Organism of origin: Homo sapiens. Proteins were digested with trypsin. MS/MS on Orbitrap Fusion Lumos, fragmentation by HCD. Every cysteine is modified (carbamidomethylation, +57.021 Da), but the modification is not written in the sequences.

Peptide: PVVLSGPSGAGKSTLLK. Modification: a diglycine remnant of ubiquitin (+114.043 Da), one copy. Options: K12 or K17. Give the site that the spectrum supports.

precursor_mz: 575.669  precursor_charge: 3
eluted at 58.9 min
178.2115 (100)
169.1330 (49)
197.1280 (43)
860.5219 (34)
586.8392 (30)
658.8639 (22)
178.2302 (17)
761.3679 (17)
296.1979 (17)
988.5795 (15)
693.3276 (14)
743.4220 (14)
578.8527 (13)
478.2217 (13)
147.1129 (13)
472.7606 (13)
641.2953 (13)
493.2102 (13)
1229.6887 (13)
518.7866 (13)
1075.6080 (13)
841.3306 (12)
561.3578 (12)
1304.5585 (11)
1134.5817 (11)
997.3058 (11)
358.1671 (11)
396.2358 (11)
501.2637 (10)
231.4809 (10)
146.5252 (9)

Agreement with y(1) at 147.1129 and y(5) at 561.3578 is found for K12 but not for K17. Localized to K12: PVVLSGPSGAGK(gg)STLLK.

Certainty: high
Peak labels: 147.1129 y(1); 561.3578 y(5); 860.5219 y(7); 988.5795 y(9); 1075.6080 y(10); 586.8392 y(11)^2; 1229.6887 y(12); 658.8639 y(13)^2; 197.1280 b(2); 296.1979 b(3); 169.1330 a(2)